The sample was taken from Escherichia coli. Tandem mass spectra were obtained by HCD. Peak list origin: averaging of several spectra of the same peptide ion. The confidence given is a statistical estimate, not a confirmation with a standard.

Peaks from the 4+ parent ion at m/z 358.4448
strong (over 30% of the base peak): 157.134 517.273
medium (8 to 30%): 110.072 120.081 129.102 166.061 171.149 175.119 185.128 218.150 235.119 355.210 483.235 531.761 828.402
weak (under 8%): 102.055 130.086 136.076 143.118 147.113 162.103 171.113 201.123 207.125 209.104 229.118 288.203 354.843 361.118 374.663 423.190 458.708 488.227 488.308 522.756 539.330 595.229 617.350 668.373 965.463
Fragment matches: 147.113 -> y1, 218.150 -> y2, 355.210 -> y3, 539.330 -> y5, 668.373 -> y6, 828.402 -> y7, 965.463 -> y8, 483.235 -> y8++, 531.761 -> y9++, 354.843 -> y9+++, 185.128 -> b2, 129.102 -> y1-H2O, 130.086 -> y1-NH3, 201.123 -> y2-NH3, 522.756 -> y9-H2O++, 157.134 -> a2, 207.125 -> int PH-CO, 209.104 -> int HA, 235.119 -> int PH, 361.118 -> int C[Carbamidomethyl]EA, 595.229 -> int PHC[Carbamidomethyl]EA, 102.055 -> E immonium, 110.072 -> H immonium
Putative IDs:
1. AIAIPHC[Carbamidomethyl]EAIHAK | 99%
Formula: C63H103N19O17S | Backbone bonds with an ion: 9 of 12 | Source protein: PTS system galactitol-specific EIIA component (gatA, P69828) | Residues: 57-69